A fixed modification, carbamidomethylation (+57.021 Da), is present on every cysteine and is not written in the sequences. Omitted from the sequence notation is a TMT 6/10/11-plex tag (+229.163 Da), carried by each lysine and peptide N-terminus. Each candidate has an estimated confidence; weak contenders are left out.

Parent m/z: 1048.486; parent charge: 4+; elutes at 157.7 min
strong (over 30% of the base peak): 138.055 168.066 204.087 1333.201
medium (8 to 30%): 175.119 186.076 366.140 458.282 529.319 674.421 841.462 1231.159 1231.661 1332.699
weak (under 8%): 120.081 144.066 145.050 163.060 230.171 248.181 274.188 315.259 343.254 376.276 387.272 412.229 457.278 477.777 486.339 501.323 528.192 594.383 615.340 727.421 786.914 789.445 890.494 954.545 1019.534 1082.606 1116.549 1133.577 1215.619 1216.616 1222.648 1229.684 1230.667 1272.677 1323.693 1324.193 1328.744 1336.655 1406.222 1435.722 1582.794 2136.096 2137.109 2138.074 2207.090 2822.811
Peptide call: LDAPTNLQFVNETDSTVLVR, glycosylated (about 1728 Da of glycan, composition uncertain), taking the precursor as the M+2 isotope peak [strong]
Neutral mass: 4189.915 Da
Annotated peaks: 120.081 [F immonium]; 138.055 [ox HexNAc fragment]; 144.066 [ox HexNAc fragment]; 168.066 [ox HexNAc-2H2O]; 175.119 [y1]; 186.076 [ox HexNAc-H2O]; 204.087 [ox HexNAc]; 230.171 [cleaved tag]; 274.188 [y2]; 315.259 [a1]; 343.254 [b1]; 366.140 [ox HexHexNAc]; 387.272 [y3]; 458.282 [b2]; 486.339 [y4]; 501.323 [a3]; 528.192 [ox Hex2HexNAc]; 529.319 [b3]; 674.421 [y6]; 727.421 [b5]; 789.445 [y7]; 841.462 [b6]; 890.494 [y8]; 954.545 [b7]; 1019.534 [y9]; 1082.606 [b8]; 1116.549 [y10-NH3]; 1133.577 [y10]; 1215.619 [y11-NH3]; 1216.616 [y11-NH3 13C]; 1229.684 [b9]; 1231.159 [Y0^2]; 1231.661 [Y0^2 13C]; 1328.744 [b10]; 1332.699 [Y1^2]; 1333.201 [Y1^2 13C]

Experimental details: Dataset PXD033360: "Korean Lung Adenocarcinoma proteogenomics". Organism of origin: Homo sapiens. Experimental condition: material: lung tissue; clinical group: never-smoker lung adenocarcinoma without EGFR or ALK alteration; extract: tryptic peptides, high-pH reversed-phase fraction, global proteome; fraction: 7. Proteolysis: trypsin. How were the spectra acquired? On Q Exactive, using HCD.